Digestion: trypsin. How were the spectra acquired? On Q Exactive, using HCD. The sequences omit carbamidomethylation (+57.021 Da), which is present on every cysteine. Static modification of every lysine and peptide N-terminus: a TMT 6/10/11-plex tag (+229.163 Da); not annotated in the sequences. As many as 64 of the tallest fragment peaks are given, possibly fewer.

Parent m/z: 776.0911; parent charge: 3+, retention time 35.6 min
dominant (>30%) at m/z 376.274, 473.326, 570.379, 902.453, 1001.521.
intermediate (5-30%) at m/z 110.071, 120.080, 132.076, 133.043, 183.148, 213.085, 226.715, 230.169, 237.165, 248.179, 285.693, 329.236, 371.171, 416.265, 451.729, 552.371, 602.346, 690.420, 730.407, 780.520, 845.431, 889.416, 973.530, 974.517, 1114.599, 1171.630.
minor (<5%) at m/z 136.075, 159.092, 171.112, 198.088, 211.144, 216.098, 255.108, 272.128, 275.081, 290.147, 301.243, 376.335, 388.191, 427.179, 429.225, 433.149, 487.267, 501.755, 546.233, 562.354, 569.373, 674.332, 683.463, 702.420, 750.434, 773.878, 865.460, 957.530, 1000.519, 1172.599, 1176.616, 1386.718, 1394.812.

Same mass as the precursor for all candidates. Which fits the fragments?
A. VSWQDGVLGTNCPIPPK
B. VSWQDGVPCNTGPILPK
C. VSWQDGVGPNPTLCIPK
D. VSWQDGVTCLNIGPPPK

A

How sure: 0.99
Peaks accounted for:
ion	m/z
y3+	570.379
y1+	376.274
y2+	473.326
b7+	1001.521
b6+	902.453
y3++	285.693
cleaved tag	230.169
b5+	845.431
a7+	973.530
b8+	1114.599
int. PI-CO	183.148
a7+ isotope	974.517
b4+	730.407
b3+	602.346
y2++	237.165
b1+	329.236
b2+	416.265
int. CPI	371.171
y5+	780.520
C(cam) immonium	133.043
b9+	1171.630
y3-H2O+	552.371
int. PI	211.144
int. GTNC	433.149
int. NC	275.081
int. TN	216.098
int. LG	171.112
a1+	301.243
a4+	702.420
y4+	683.463
b11+	1386.718
int. TN-H2O	198.088
W immonium	159.092
Apparently also in the isolation window: SQNDTNLFPDVDSTWK/3 at m/z 775.73, with y2+ 562.354, b4+ 674.332, y4+ 750.434, y5+ 865.460, b6+ 889.416, y8+ 1176.616